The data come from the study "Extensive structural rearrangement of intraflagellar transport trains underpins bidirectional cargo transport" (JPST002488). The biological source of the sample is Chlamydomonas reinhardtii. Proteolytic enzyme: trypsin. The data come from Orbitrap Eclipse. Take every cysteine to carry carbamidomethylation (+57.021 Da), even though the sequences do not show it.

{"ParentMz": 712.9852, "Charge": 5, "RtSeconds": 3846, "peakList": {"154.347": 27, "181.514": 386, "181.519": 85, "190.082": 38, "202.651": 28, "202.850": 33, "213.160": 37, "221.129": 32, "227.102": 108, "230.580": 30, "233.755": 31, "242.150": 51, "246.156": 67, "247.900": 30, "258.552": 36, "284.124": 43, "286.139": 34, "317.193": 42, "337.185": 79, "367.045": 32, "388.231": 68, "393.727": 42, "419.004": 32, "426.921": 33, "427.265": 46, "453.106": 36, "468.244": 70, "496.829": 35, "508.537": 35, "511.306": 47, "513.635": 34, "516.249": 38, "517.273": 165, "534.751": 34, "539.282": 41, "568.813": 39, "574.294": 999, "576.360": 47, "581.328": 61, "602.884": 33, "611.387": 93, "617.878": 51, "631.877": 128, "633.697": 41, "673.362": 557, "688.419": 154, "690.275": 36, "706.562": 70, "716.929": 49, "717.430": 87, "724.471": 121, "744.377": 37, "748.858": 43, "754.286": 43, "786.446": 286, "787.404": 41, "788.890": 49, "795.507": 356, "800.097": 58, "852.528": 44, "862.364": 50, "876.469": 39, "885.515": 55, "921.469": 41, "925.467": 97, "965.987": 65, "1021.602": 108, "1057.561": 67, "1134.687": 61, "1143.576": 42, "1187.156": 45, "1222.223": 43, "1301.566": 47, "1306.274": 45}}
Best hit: LALKGAGIAPELQLGPEGVTATGLDMGDVLVGEAAAR
Confidence in the match: 0.99
Modifications: none; Precursor error: -0.7 ppm; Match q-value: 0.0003; Neutral mass: 3559.890 Da; Order not shown by the fragments: L1-G7, P10-E11, P16-D25, G27-D28, A36-R37
Fragment matches:
m/z 246.156: y2
m/z 317.193: y3
m/z 388.231: y4
m/z 517.273: y5
m/z 574.294: y6
m/z 673.362: y7
m/z 337.185: y7^2
m/z 786.446: y8
m/z 393.727: y8^2
m/z 885.515: y9
m/z 1057.561: y11
m/z 611.387: b7
m/z 724.471: b8
m/z 795.507: b9
m/z 1021.602: b11
m/z 511.306: b11^2
m/z 1134.687: b12
m/z 631.877: b13^2
m/z 688.419: b14^2
m/z 716.929: b15^2
m/z 1187.156: b25^2
m/z 213.160: internal VL
m/z 227.102: internal PE
m/z 242.150: internal LQ
m/z 284.124: internal GPE
m/z 286.139: internal EGV
m/z 468.244: internal PELQ
m/z 581.328: internal PELQL